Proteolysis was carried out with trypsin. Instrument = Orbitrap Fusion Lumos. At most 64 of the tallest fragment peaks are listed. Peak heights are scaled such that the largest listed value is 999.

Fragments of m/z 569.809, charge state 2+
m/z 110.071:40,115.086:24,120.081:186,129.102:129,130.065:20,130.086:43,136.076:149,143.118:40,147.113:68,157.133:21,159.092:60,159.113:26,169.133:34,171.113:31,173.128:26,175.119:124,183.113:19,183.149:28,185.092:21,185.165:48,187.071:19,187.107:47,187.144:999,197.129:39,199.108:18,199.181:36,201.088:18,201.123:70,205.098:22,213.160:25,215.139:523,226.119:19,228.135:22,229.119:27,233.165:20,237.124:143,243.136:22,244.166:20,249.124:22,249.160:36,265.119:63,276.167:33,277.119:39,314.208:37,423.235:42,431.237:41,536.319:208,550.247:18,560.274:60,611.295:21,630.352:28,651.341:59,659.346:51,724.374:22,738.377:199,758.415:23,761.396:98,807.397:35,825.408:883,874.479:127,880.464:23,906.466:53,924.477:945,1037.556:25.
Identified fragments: 120.08: immonium F; 159.11: internal VS-CO; 175.12: y1; 185.17: internal LV-CO; 187.11: internal VS; 187.14: a2; 197.13: b2-H2O; 201.12: internal DL-CO; 213.16: internal LV; 215.14: b2; 229.12: internal DL; 249.12: internal FT; 276.17: y2; 314.21: b3; 423.24: y3; 536.32: y4; 651.34: y5; 738.38: y6; 807.40: y7-H2O; 825.41: y7; 906.47: y8-H2O; 924.48: y8; 1037.56: y9
Peptide: TLVSSDLFTR
Reliability: high, 99%
Close rivals: none close
PTMs: none | Chemical formula: C50H83N13O17 | Calculated monoisotopic mass: 1137.6030 Da | Intensity explained: 73% | Bonds covered: 9 of 9 | Measured neutral mass: 1137.603 Da